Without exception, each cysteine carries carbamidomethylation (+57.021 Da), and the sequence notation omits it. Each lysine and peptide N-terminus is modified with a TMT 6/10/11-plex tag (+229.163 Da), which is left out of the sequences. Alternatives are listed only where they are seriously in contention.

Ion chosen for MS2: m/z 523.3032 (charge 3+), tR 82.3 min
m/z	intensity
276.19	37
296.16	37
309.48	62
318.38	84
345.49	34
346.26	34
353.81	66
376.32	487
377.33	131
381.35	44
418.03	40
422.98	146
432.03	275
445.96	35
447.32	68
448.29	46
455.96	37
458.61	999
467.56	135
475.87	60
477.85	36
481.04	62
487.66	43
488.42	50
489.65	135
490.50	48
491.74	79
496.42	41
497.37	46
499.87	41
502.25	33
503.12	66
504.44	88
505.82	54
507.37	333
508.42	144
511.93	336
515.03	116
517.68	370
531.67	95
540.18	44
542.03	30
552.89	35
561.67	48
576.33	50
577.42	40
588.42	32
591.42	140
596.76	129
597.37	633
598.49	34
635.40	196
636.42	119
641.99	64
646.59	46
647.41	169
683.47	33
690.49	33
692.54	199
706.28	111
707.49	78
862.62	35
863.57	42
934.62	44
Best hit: TVLM[Oxidation]ATAQMK
How sure: very strong
Mods: oxidation on M4
Elemental formula: C62[13C]8H124N14[15N]2O19S2
Calculated monoisotopic mass: 1566.8879 Da
Intensity explained: 51%
Cleavages seen: 5 of 9
Order taken from the database: T1-M4, A5-T6
Interpreted peaks: 318.38 is y3 2+; 376.32 is y1; 377.33 is y1 iso1; 422.98 is b6-H2O 2+; 432.03 is b6 2+; 458.61 is b7-H2O 2+; 467.56 is b7 2+; 504.44 is y7-H2O 2+; 507.37 is y2; 508.42 is y2 iso1; 517.68 is precursor-H2O 3+; 531.67 is b8 2+; 596.76 is b9 2+; 635.40 is y3; 690.49 is b4; 706.28 is y4; 862.62 is b6

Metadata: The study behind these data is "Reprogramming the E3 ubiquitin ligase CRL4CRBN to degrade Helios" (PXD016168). Source organism: Homo sapiens. Recorded for this sample: run type: fraction series; strain: Jurkat; material: cells; health: T-cell acute lymphoblastic leukemia cell line; time: 4 hours; tmt channels: vehicle (DMSO) x3, ALV1 1 µM, ALV2 1 µM; fraction: 14. Protein digestion was performed with trypsin. How were the spectra acquired? On Orbitrap Fusion Lumos, using CID. Fragment m/z values are accurate only to about 0.5.